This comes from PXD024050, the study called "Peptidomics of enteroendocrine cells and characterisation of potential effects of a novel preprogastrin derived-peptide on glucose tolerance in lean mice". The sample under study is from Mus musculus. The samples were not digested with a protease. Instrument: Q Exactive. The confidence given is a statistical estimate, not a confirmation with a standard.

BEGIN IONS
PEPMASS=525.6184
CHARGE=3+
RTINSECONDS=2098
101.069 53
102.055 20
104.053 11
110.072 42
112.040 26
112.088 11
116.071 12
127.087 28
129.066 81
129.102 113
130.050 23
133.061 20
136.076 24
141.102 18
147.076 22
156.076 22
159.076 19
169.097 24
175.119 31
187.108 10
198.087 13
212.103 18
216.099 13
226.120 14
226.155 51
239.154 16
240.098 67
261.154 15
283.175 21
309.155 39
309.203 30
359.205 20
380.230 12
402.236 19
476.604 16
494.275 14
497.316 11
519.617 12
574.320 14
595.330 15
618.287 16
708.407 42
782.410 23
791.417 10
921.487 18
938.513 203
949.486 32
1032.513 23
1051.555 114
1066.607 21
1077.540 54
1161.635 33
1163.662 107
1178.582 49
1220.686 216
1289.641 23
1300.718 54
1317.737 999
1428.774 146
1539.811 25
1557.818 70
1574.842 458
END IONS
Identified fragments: {"a1": 102.055, "imm R-NH3": 112.088, "b1": 130.050, "internal-PA-CO": 141.102, "internal-AS": 159.076, "internal-PA": 169.097, "y1": 175.119, "internal-QP": 226.120, "internal-PK": 226.155, "b2-H2O": 240.098, "internal-GPK": 283.175, "y3": 359.205, "internal-PGPK": 380.230, "precursor-H2O+++": 519.617, "y5-NH3": 595.330, "y9-NH3": 921.487, "y9": 938.513, "y10": 1066.607, "y11": 1163.662, "y12": 1220.686, "y13-NH3": 1300.718, "y13": 1317.737, "y14-NH3": 1428.774, "precursor": 1574.842}
Candidate: [Acetyl]-SQPGPKPAASPRPSR
Assignment confidence: 99%
PTMs: acetylation on the N-terminus
Chemical formula: C67H111N23O21
Precursor mass error: +0.6 ppm
Explained intensity: 68%
Bond coverage: 8 of 14
Protein: Calpastatin (Cast, P51125)
Residues: 2-16
Order not shown by the fragments: P7-R12, P13-S14